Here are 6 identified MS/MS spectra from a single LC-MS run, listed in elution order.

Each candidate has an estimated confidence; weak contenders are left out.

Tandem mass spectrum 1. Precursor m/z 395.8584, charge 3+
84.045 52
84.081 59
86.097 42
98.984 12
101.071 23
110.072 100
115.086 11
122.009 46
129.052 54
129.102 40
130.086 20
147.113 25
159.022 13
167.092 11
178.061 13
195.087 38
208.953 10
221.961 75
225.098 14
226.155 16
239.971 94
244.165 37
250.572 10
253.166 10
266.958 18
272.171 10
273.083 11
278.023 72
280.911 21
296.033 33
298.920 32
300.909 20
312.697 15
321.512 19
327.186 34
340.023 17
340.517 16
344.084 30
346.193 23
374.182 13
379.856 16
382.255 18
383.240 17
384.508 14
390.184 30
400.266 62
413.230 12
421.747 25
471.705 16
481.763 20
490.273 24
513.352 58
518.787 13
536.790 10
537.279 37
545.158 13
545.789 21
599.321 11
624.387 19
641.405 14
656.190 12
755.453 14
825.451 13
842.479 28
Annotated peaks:
y1 +K	147.113
y2 +P	244.165
y3 +R	400.266
y4 +L	513.352
y5 +Q	641.405
y6 +N	755.453
y7 +S	842.479
y7^2	421.747
y8^2 +H	490.273
y8^3	327.186
y9^2 +G	518.787
y9^3	346.193
b3 +C[+45.9877]GH	344.084
b5 +SN	545.158
b5^2	273.083
b8^2 +QLR	471.705
y1-H2O	129.102
y1-NH3	130.086
y2-H2O	226.155
y3-H2O	382.255
y3-NH3	383.240
y5-NH3	624.387
y5-NH3^2	312.697
y7-NH3	825.451
y7-NH3^2	413.230
y8-NH3^2	481.763
b6-NH3	656.190
a1	122.009
precursor-NH3^3	390.184
GH-CO internal	167.092
GH internal	195.087
HS internal	225.098
immonium Q-NH3	84.045
immonium K-NH3	84.081
immonium L/I	86.097
immonium Q	101.071
immonium H	110.072
Shortlist:
#1 C[+45.9877]GHSNQLRPK (prob. 90%)

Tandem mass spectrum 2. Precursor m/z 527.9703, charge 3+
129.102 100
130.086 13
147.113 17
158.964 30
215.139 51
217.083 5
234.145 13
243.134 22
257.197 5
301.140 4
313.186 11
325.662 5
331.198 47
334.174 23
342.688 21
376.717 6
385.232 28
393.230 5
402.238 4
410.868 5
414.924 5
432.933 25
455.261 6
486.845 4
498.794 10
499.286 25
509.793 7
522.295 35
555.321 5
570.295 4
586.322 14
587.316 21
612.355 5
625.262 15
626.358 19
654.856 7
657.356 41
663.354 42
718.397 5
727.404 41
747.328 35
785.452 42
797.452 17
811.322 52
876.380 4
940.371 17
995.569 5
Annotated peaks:
y1 +K	147.113
y2 +S	234.145
y3 +P	331.198
y4 +A	402.238
y5 +P	499.286
y6 +S	586.322
y7 +A	657.356
y8 +K	785.452
y8^2	393.230
y11^2 +NPI	555.321
y13^2 +SE	663.354
y14^2 +K	727.404
b2 +KK	257.197
b2^2	129.102
b5 +SEN	587.316
b6^2 +P	342.688
b7 +I	797.452
b9^2 +KA	498.794
b12^2 +SPA	626.358
b14^2 +PS	718.397
y1-NH3	130.086
y3-H2O	313.186
b4-H2O	455.261
b5-NH3	570.295
b6-NH3^2	334.174
precursor-NH3^3	522.295
SE internal	217.083
Shortlist:
#1 KKSENPIKASPAPSK (prob. 99%)
Molecular formula: C69H120N20O22; Intensity explained: 64%

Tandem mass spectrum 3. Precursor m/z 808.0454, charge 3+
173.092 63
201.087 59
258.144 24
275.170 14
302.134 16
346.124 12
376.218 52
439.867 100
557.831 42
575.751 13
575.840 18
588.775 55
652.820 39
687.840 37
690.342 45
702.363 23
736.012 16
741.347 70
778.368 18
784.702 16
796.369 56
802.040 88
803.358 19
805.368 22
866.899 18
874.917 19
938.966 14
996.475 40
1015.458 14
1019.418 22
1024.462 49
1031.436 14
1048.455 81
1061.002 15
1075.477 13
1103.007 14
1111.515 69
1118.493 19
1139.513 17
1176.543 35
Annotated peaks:
y2 +QK	275.170
y3 +T	376.218
y6 +NAE	690.342
y7 +D	805.368
y9 +NE	1048.455
y10 +K	1176.543
y10^2	588.775
y11^2 +K	652.820
y12^2 +V	702.363
y15^2 +ESE	874.917
y16^2 +K	938.966
y17^2 +D	996.475
y18^2 +E	1061.002
y19^2 +T	1111.515
y19^3	741.347
b2 +AE	201.087
b3 +T	302.134
b9	1019.418
b10 +V	1118.493
b12^2 +KK	687.840
b15^2 +NED	866.899
y2-NH3	258.144
y9-NH3	1031.436
y19-NH3^2	1103.007
b18-NH3^2	1015.458
a2	173.092
precursor-H2O^3	802.040
TED internal	346.124
Shortlist:
#1 AETEDKESEVKKNEDNAETQK (prob. 99%)
Molecular formula: C97H160N28O44; Intensity explained: 72%

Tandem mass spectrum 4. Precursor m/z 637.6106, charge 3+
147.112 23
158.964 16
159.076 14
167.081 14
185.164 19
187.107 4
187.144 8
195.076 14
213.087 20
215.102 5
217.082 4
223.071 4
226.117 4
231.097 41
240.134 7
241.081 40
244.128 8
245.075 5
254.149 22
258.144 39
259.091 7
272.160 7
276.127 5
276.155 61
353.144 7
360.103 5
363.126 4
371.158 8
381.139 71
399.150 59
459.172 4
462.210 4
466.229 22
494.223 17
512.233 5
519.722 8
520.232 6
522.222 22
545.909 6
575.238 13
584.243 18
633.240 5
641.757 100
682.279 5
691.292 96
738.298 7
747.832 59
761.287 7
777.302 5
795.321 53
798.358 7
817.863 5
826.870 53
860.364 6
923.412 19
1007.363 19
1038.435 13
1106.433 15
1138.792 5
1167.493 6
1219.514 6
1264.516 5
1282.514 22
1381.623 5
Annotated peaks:
y1 +K	147.112
y2 +E	276.155
y4 +MD	522.222
y6 +TD	738.298
y7 +G	795.321
y8 +K	923.412
y8^2	462.210
y9 +D	1038.435
y9^2	519.722
y10 +E	1167.493
y10^2	584.243
y11 +D	1282.514
y11^2	641.757
y12^2 +V	691.292
y13^2 +L	747.832
y14^2 +T	798.358
y15^2 +G	826.870
b2 +EE	259.091
y2-H2O	258.144
y7-H2O	777.302
y10-H2O^2	575.238
y11-NH3^2	633.240
y12-H2O^2	682.279
y15-H2O^2	817.863
b2-H2O	241.081
b4-H2O	399.150
b5-H2O	512.233
a2	231.097
GT internal	159.076
VD-CO internal	187.107
VD internal	215.102
TD internal	217.082
DK internal	244.128
DE internal	245.075
GTL-H2O internal	254.149
GTL internal	272.160
DED internal	360.103
VDED internal	459.172
Shortlist:
#1 EEGTLVDEDKGTDMDEK (prob. 99%)
Molecular formula: C76H123N19O36S; Intensity explained: 73%

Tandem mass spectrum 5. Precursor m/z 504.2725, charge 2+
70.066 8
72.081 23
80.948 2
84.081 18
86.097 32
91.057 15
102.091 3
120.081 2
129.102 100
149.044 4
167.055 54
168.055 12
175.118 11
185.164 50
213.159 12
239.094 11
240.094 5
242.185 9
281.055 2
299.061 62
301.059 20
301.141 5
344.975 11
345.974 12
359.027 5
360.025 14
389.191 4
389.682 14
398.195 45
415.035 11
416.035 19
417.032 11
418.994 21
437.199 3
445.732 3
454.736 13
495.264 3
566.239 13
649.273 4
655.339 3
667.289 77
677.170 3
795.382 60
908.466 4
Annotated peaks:
y1 +R	175.118
y3 +LC[+45.9877]	437.199
y4 +E	566.239
y5 +T	667.289
y6 +K	795.382
y6^2	398.195
y7 +L	908.466
y7^2	454.736
b2 +VL	213.159
y5-H2O	649.273
y6-H2O^2	389.191
y6-NH3^2	389.682
y7-H2O^2	445.732
a2	185.164
precursor-H2O^2	495.264
LK internal	242.185
immonium V	72.081
immonium K-NH3	84.081
immonium L/I	86.097
Shortlist:
#1 VLKTELC[+45.9877]R (prob. 90%)

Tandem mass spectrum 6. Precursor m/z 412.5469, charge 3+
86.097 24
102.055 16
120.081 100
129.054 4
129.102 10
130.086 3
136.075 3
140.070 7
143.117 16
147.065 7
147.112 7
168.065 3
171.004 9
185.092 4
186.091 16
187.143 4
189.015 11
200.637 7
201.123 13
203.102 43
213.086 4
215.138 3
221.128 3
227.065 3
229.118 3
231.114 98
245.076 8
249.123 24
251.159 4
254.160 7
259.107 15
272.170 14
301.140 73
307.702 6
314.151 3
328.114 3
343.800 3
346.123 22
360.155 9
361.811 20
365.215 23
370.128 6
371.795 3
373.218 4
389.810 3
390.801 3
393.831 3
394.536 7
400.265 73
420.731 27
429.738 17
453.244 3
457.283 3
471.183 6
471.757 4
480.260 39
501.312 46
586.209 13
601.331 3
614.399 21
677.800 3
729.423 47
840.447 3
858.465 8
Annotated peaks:
y1 +K	147.112
y3 +PR	400.265
y3^2	200.637
y4 +T	501.312
y4^2	251.159
y5 +L	614.399
y5^2	307.702
y6 +D	729.423
y6^2	365.215
y7 +E	858.465
y7^2	429.738
y8^2 +T	480.260
y1-H2O	129.102
y1-NH3	130.086
y7-H2O	840.447
y7-H2O^2	420.731
b2-H2O	259.107
b3-H2O	360.155
a1	102.055
a2	249.123
LT-CO internal	187.143
DL-CO internal	201.123
LT internal	215.138
ED-H2O internal	227.065
DL internal	229.118
ED internal	245.076
PR internal	254.160
TED-H2O internal	328.114
TED internal	346.123
immonium L/I	86.097
immonium F	120.081
Shortlist:
#1 EFTEDLTPRK (prob. 99%)
Molecular formula: C54H86N14O19; Intensity explained: 60%

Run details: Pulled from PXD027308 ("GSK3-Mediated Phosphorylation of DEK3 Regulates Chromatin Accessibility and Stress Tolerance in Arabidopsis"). This sample is of Arabidopsis thaliana origin. Protein cleavage by trypsin. The measurements used Q Exactive as the mass spectrometer and HCD for fragmentation.